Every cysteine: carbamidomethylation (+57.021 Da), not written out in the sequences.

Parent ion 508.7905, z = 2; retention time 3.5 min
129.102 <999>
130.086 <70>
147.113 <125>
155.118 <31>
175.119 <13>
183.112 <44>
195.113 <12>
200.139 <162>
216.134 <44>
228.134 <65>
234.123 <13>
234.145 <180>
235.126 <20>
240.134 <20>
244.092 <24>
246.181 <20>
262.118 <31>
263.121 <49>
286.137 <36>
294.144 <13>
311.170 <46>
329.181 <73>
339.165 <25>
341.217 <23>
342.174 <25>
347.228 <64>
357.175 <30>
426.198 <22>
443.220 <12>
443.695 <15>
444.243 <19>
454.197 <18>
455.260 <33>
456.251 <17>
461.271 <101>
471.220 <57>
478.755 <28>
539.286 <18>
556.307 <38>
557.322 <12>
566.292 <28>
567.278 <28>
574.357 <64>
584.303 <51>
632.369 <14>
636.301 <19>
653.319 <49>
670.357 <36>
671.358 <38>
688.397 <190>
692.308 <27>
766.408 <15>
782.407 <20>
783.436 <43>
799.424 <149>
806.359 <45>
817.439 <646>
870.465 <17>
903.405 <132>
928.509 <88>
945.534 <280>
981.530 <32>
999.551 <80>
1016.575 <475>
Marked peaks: 129.10 = y1-H2O; 817.44 = y7; 1016.58 = p; 945.53 = y8; 688.40 = y6; 234.15 = y2; 200.14 = b2; 799.42 = y7-H2O; 147.11 = y1; 461.27 = y4; 928.51 = y8-NH3; 329.18 = b3; 130.09 = y1-NH3; 228.13 = internal NL; 574.36 = y5; 347.23 = y3; 471.22 = internal ENLN; 653.32 = b6-NH3; 311.17 = b3-H2O; 183.11 = b2-NH3; 216.13 = y2-H2O; 783.44 = b7; 556.31 = b5; 670.36 = b6; 455.26 = internal NLNL; 357.18 = internal ENL; 342.17 = internal NLN; 339.17 = internal ENL-H2O; 244.09 = internal EN; 341.22 = internal LNL; 426.20 = b4-NH3; 444.24 = y4-NH3; 539.29 = b5-NH3; 870.47 = b8; 766.41 = b7-NH3; 557.32 = y5-NH3; 443.22 = b4
Match: AKENLNLSK
ID confidence: secure, 99%
Could also be: nothing close
Mods: none
Formula: C43H77N13O15
Monoisotopic mass: 1015.5662 Da
Bonds covered: 8 of 8
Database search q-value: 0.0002
Order not shown by the fragments: none

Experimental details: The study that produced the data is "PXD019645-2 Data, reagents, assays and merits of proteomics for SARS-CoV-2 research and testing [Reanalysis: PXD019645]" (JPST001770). Peptides were produced with trypsin as the protease. What were the spectra measured on? Orbitrap Fusion Lumos.